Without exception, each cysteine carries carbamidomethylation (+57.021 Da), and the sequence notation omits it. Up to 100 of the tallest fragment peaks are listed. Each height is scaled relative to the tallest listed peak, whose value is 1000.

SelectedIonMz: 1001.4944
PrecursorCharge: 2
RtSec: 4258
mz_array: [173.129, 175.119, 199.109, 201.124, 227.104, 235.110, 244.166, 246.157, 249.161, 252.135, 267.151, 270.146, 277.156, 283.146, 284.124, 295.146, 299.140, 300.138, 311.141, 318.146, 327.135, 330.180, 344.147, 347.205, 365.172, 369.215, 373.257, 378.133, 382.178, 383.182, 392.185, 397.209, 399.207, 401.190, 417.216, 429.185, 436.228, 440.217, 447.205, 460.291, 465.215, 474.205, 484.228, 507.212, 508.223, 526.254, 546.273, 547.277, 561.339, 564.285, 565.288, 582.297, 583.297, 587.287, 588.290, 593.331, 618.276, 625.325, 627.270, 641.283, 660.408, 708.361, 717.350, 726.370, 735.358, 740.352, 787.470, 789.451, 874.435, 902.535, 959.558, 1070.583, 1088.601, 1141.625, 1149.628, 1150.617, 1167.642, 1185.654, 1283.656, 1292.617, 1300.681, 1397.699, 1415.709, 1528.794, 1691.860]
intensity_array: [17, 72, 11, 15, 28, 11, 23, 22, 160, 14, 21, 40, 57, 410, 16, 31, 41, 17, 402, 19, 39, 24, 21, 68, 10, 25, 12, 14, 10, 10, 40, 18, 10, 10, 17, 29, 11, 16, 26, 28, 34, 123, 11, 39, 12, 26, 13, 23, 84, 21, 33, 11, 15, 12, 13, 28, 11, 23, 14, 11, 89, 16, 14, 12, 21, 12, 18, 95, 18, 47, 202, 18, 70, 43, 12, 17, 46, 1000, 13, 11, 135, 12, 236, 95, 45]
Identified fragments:
173.129 → int. VT-CO
175.119 → y_1
199.109 → int. PE-CO
201.124 → int. VT
227.104 → int. PE
246.157 → y_2
249.161 → int. YI-CO
277.156 → int. YI
283.146 → a_2
284.124 → int. PEG
299.140 → int. YY-CO
311.141 → b_2
327.135 → int. YY
330.180 → y_3-NH3
344.147 → int. IDD
347.205 → y_3
392.185 → int. YID
397.209 → int. PEGL
460.291 → y_4
474.205 → b_3
507.212 → int. YIDD
526.254 → int. PEGLE
561.339 → y_5
587.287 → b_4
593.331 → y_11++
625.325 → int. PEGLEV
660.408 → y_6
708.361 → y_13++
789.451 → y_7
902.535 → y_8
959.558 → y_9
1070.583 → y_10-H2O
1088.601 → y_10
1167.642 → y_11-H2O
1185.654 → y_11
1283.656 → y_12-NH3
1300.681 → y_12
1397.699 → y_13-H2O
1415.709 → y_13
1528.794 → y_14
1691.860 → y_15
Ranked matches:
#1 FYYIDDPEGLEVTITAR (0.99)
Calculated monoisotopic mass: 2000.9731 Da
Protein: Complement C3 (C3, A0A6J2C6Z1)
Precursor neutral mass: 2000.974 Da
Order taken from the database: F1-Y2

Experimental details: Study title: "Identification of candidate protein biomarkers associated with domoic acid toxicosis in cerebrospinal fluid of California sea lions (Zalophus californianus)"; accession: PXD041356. Source species: Zalophus californianus. Conditions of this sample: material: cerebrospinal fluid; setting: stranded animals in rehabilitation, collected post-mortem. The proteins were cleaved with trypsin. The peptides were measured on Orbitrap Fusion Lumos.